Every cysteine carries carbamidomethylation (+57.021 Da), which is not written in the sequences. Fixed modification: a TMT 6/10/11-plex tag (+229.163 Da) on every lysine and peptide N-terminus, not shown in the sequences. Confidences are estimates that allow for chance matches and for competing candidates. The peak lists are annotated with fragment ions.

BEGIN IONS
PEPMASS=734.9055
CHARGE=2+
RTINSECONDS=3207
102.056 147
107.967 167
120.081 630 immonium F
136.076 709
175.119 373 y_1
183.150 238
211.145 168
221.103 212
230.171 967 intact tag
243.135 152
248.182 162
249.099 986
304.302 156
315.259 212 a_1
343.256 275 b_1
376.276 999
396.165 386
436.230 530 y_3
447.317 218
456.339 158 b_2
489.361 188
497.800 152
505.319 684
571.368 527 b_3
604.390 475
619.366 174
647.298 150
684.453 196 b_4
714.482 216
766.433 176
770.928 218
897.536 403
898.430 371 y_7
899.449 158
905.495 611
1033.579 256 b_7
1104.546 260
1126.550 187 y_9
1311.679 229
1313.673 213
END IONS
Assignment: LLDLFSDNFR, probability 99%
Mods: only the fixed ones | Precursor mass error: +2.7 ppm | Cleavages seen: 6 of 9 | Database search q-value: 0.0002 | Source protein: unspecific monooxygenase (Cyp2t1, E9PSZ7) | Taxon: Rattus norvegicus | Precursor neutral mass: 1467.796 Da | Residues the ladder does not order: F5-D7, N8-F9

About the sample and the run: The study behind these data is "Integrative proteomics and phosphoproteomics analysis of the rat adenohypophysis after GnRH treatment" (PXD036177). The biological material was derived from Rattus norvegicus. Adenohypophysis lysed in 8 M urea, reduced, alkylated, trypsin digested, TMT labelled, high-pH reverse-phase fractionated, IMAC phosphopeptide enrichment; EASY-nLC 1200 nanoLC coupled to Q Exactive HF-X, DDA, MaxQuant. Sample conditions: material: adenohypophysis; multiplexed conditions: negative control and GnRH (gonadorelin) treated. For digestion, trypsin was used. Fragmentation was done with HCD.